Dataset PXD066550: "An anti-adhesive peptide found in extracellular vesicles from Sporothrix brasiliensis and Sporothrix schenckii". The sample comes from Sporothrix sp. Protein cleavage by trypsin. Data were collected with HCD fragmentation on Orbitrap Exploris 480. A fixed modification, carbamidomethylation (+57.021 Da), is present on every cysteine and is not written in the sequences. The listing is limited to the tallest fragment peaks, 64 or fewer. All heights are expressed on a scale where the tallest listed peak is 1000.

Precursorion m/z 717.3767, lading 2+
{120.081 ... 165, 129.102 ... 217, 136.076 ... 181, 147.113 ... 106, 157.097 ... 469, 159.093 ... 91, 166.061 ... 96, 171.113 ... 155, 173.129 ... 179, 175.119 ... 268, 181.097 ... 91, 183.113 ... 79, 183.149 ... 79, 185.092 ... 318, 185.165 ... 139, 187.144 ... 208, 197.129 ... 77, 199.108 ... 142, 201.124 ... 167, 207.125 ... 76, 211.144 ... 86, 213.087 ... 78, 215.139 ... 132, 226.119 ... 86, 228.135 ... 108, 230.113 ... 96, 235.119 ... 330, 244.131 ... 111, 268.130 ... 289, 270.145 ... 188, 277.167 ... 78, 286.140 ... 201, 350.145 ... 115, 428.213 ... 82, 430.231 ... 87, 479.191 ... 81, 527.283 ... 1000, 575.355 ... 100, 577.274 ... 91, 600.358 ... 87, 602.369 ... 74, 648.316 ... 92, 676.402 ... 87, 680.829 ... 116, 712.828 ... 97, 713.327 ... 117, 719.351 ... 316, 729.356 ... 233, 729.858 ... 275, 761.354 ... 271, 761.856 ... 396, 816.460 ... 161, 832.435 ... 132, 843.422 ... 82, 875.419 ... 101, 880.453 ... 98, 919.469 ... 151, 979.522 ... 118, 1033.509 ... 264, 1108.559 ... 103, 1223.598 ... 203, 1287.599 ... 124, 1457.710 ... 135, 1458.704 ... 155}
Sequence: ISSINSIAAICER
Conf.: 0.99
PTMs: only the fixed ones
Chemical formula: C59H104N18O21S
Calculated mass: 1432.7344 Da
Matched intensity: 18%
Bonds covered: 8 of 12
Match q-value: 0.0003
Marked peaks:
m/z 173.13: a2
m/z 175.12: y1
m/z 183.11: b2-H2O
m/z 201.12: b2
m/z 270.15: b3-H2O
m/z 577.27: y4
m/z 648.32: y5
m/z 719.35: y6
m/z 832.44: y7
m/z 919.47: y8
m/z 1033.51: y9